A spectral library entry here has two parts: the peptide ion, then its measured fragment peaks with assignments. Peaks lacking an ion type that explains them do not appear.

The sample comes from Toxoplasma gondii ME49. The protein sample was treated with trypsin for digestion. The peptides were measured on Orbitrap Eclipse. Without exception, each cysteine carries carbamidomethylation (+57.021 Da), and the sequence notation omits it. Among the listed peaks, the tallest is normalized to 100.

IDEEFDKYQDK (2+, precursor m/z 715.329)
658.787  100 = y10^2 / 943.457  80 = y7 / 1316.561  62 = y10
592.269  58 = y9-H2O^2 / 601.274  55 = y9^2 / 229.118  51 = b2
1072.492  47 = y8 / 553.264  46 = y4 / 796.387  45 = y6
681.357  42 = y5 / 1201.532  36 = y9 / 245.077  34 = internal DE
129.102  33 = y1-H2O / 147.113  30 = y1 / 262.141  29 = y2
201.123  27 = a2 / 374.122  27 = internal DEE / 358.162  24 = b3
536.755  22 = y8^2 / 527.750  19 = y8-H2O^2 / 130.086  19 = y1-NH3
390.199  16 = y3 / 1054.484  15 = y8-H2O / 487.210  13 = b4
1183.537  12 = y9-H2O / 650.276  12 = y10-NH3^2 / 217.082  12 = internal DE-CO
102.055  11 = E immonium
Conf.: very strong, 99%

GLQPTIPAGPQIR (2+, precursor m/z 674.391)
738.426  100 = y7 / 1049.612  92 = y10 / 101.070  15 = Q immonium
143.117  12 = a2 / 580.334  12 = y11-H2O^2 / 155.080  11 = internal GP
171.112  9 = b2 / 851.513  8 = y8 / 181.096  7 = internal PT-H2O
952.558  7 = y9 / 175.118  7 = y1 / 369.716  7 = y7^2
299.171  6 = b3 / 199.106  6 = internal PT / 127.086  6 = internal GP-CO
525.309  5 = y10^2 / 592.352  4 = b6-H2O / 570.332  4 = y5
Conf.: very strong, 99%

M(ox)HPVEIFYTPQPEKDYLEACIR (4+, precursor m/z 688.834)
697.342  100 = y11^2 / 136.075  75 = Y immonium / 1393.674  65 = y11
809.901  56 = y13^2 / 120.080  56 = F immonium / 870.426  53 = b7
723.353  47 = b6 / 226.119  47 = internal PQ / 648.318  45 = y5
610.270  39 = b5 / 540.270  36 = y13^3 / 860.426  29 = y14^2
1039.484  24 = y8 / 519.271  23 = y4 / 1167.570  22 = y9
752.869  21 = y12-NH3^2 / 752.362  19 = y12-H2O^2 / 924.464  19 = y7
285.101  16 = b2 / 355.197  15 = internal PEK / 110.071  14 = H immonium
Conf.: very strong, 99%